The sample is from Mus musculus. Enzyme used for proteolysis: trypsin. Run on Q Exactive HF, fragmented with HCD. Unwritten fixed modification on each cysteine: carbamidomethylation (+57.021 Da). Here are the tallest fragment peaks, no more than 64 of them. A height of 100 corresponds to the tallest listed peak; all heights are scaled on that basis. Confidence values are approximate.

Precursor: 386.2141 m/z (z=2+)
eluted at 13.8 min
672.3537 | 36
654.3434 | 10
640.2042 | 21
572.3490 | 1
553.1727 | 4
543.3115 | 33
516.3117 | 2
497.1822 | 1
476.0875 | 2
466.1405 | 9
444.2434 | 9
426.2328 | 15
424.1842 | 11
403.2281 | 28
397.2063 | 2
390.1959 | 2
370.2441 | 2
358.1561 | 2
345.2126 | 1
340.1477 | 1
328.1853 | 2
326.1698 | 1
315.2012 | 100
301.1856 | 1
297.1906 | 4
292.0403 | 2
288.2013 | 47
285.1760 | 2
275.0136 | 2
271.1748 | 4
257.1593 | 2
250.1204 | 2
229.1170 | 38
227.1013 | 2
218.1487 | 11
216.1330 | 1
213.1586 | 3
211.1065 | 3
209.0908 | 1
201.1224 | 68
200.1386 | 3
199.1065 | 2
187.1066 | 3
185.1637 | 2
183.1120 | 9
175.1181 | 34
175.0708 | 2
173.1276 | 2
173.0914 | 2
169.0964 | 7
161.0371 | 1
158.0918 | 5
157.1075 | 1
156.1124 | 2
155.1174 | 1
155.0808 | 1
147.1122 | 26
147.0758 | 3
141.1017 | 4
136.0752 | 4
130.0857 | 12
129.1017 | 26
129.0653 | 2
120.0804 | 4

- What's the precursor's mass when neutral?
  Take the m/z, subtract 1.00728, multiply what remains by 2, and you get 770.414 Da.

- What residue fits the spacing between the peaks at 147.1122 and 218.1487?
  The step is 71.0365; alanine (A) has residue mass 71.0371 and matches it.

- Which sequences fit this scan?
  VEVEPAK
Confidence in the match: confident, 99%

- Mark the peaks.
  147.1122 = y1+ | 218.1487 = y2+ | 315.2012 = y3+ | 444.2434 = y4+ | 543.3115 = y5+ | 672.3537 = y6+ | 229.1170 = b2+ | 328.1853 = b3+ | 129.1017 = y1-H2O+ | 130.0857 = y1-NH3+ | 200.1386 = y2-H2O+ | 297.1906 = y3-H2O+ | 426.2328 = y4-H2O+ | 654.3434 = y6-H2O+ | 211.1065 = b2-H2O+ | 201.1224 = a2+ | 141.1017 = internal-PA-CO | 169.0964 = internal-PA | 199.1065 = internal-EP-CO | 209.0908 = internal-EP-H2O | 227.1013 = internal-EP | 326.1698 = internal-VEP | 397.2063 = internal-VEPA

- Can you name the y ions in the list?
  y1, y2, y3, y4, y5 and y6.

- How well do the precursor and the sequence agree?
  Calculated m/z 386.2160 implies an error of -4.9 ppm.

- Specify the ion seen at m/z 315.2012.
  m/z 315.2012 is identified as y3+, representing the last 3 residues (PAK), charge 1+.